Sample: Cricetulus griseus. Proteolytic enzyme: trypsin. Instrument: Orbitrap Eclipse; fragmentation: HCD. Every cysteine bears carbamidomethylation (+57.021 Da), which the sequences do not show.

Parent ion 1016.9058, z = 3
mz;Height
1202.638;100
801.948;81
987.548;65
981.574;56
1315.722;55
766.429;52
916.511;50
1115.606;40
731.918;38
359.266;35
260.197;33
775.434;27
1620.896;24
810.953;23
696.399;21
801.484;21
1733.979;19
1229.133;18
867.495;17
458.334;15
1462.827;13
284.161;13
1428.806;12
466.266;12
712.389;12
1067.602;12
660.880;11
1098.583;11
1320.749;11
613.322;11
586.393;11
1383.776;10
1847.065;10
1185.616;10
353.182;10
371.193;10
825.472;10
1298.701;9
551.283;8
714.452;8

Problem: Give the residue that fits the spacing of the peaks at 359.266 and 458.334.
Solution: Difference 99.068, in line with valine (V) (residue mass 99.068).

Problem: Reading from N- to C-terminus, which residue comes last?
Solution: Lysine (K).

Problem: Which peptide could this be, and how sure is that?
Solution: SPVSIEVLRPLEAASAILSQADSQQVVLK, 99%

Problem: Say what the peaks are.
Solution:
  260.197 y2
  284.161 b3
  353.182 b4-H2O
  359.266 y3
  371.193 b4
  458.334 y4
  466.266 b5-H2O
  586.393 y5
  613.322 b6
  660.880 b12(2+)
  696.399 b13(2+)
  712.389 b7
  714.452 y6
  731.918 b14(2+)
  766.429 b15-H2O(2+)
  775.434 b15(2+)
  801.484 y7
  801.948 b16-H2O(2+)
  810.953 b16(2+)
  825.472 b8
  867.495 b17(2+)
  916.511 y8
  981.574 b9
  987.548 y9
  1098.583 y10-NH3
  1115.606 y10
  1185.616 y11-NH3
  1202.638 y11
  1298.701 y12-NH3
  1315.722 y12
  1320.749 b12
  1428.806 y13
  1462.827 b14
  1620.896 b16
  1733.979 b17
  1847.065 b18

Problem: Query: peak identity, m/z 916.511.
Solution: The peak at m/z 916.511 is the ion y8, which here means the last 8 residues (DSQQVVLK), charge 1+.

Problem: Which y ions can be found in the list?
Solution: y2, y3, y4, y5, y6, y7, y8, y9, y10, y11, y12 and y13.

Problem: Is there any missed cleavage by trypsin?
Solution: Zero.